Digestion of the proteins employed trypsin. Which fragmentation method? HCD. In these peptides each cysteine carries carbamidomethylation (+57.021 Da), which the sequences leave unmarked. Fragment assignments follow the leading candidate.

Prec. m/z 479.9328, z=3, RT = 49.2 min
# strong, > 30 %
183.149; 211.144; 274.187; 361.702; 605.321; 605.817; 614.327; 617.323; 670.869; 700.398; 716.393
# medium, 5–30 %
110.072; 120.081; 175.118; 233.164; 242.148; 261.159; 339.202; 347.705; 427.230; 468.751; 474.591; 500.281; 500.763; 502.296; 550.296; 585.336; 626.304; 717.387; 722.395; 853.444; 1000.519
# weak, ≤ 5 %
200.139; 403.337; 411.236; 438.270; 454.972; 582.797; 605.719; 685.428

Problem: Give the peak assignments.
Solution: y1 +R = 175.12; y2 +V = 274.19; y4 +VE = 502.30; y5 +D = 617.32; y6 +V = 716.39; y7 +H = 853.44; y7++ = 427.23; y8 +F = 1000.52; y8++ = 500.76; y9++ +V = 550.30; y10++ +Q = 614.33; y11++ +L = 670.87; b2 +PL = 211.14; b3 +Q = 339.20; b4 +V = 438.27; b5 +F = 585.34; b6 +H = 722.40; b6++ = 361.70; b7++ +V = 411.24; b8++ +D = 468.75; b10++ +VE = 582.80; y10-H2O++ = 605.32; y10-NH3++ = 605.82; a2 = 183.15; int LQ = 242.15; immonium H = 110.07; immonium F = 120.08

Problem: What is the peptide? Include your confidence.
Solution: PLQVFHVDVEVR (99%)

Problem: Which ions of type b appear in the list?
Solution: b2, b3, b4, b5, b6, b7, b8 and b10.

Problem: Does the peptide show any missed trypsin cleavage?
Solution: No site was missed.